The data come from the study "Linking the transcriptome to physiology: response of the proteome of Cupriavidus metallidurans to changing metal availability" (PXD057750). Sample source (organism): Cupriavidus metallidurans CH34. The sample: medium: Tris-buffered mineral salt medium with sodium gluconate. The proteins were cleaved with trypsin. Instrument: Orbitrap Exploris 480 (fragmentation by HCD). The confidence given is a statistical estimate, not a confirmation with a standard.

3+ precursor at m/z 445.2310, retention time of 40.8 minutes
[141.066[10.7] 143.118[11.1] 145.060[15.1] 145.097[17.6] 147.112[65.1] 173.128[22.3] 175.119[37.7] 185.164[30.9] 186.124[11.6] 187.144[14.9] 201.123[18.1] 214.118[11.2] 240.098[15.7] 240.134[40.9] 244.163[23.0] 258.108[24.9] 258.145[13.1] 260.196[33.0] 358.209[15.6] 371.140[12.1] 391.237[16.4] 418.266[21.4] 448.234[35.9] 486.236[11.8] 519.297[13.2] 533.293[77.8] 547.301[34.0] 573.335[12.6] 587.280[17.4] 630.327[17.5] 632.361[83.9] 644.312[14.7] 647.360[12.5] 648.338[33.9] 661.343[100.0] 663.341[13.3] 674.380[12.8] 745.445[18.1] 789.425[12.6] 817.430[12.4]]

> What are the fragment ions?
147.112	y1
260.196	y2
391.237	y3
519.297	y4
648.338	y5
486.236	b4
587.280	b5
630.327	y5-H2O
358.209	int. KQT

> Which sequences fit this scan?
NDKQTVEQMLK, 99%

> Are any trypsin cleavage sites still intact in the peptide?
1, namely after K3.

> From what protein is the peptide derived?
Elongation factor Ts (tsf, Q1LNF7), residues 243 to 253.

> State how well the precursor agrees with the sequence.
The calculated m/z comes out at 445.2309, for an error of +0.3 ppm.